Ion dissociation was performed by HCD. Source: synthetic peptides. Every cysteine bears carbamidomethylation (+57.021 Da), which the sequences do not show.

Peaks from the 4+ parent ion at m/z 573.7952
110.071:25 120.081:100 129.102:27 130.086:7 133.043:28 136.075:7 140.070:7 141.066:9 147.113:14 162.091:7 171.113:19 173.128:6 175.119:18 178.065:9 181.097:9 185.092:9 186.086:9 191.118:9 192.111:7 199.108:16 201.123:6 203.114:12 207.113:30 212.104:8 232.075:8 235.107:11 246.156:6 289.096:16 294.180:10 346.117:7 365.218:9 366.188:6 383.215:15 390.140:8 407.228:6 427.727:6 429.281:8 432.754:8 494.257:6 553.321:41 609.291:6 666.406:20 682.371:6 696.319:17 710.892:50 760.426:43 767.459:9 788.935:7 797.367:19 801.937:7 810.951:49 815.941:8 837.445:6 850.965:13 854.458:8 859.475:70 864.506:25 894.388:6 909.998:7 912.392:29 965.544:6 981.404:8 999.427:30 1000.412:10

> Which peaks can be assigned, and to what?
mz,ion
175.12,y1+
246.16,y2+
383.22,y3+
192.11,y3++
553.32,y5+
666.41,y6+
767.46,y7+
864.51,y8+
432.75,y8++
965.54,y9+
710.89,y13++
760.43,y14++
810.95,y15++
859.48,y16++
910.00,y17++
186.09,b3+
346.12,b4+
366.19,y3-NH3+
801.94,y15-H2O++
850.97,y16-NH3++
912.39,b10-NH3+
171.11,int(LG)
173.13,int(TV-CO)
181.10,int(TP-H2O)
199.11,int(TP)
201.12,int(TV)
232.08,int(AC)
289.10,int(CQ)
110.07,imm H
133.04,imm C(cam)

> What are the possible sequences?
* GGACQTPTVGNRQTPTLGIHAR: 0.99

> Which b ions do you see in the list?
b3 and b4.